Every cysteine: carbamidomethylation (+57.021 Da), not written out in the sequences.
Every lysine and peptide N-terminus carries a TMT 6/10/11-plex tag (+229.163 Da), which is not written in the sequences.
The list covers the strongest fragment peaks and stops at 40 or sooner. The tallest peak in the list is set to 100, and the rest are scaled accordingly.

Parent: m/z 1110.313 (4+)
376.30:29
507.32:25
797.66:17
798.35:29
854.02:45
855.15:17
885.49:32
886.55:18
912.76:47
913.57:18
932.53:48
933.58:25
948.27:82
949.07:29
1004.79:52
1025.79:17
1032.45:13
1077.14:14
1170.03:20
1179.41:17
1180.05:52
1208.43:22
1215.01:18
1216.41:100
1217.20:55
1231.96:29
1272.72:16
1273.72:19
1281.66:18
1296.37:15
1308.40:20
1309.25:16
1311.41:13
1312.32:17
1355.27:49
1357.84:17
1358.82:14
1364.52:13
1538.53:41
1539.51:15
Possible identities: {"SLPYNQPGTCYTLVALPKEDPTAVACTFSCMMK": 0.90}
Modified residues: only the fixed ones
Formula: C187[13C]12H316N43[15N]3O57S5
Taxon: Homo sapiens
Measured neutral mass: 4437.223 Da
Residues whose order the peaks leave open: S1-Q6, P7-L13, P17-K18, D20-V24, A25-T27, C30-M31
Peak labels:
376.30  y1
507.32  y2
798.35  y4
885.49  y5
886.55  y5+i
912.76  b14^2
932.53  b6
933.58  b6+i
948.27  b15^2
1004.79  b16^2
1032.45  y6
1216.41  y17^2
1231.96  b18^2
1272.72  y18^2
1296.37  b19^2
1308.40  y19^2
1357.84  y20^2
1364.52  y9

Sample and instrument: Material from Homo sapiens was analysed. Conditions of this sample: fraction: 2. Cleavage enzyme: trypsin. The measurements used Orbitrap Fusion Lumos as the mass spectrometer and CID for fragmentation. Low-resolution MS/MS; allow 0.5 m/z on fragment masses.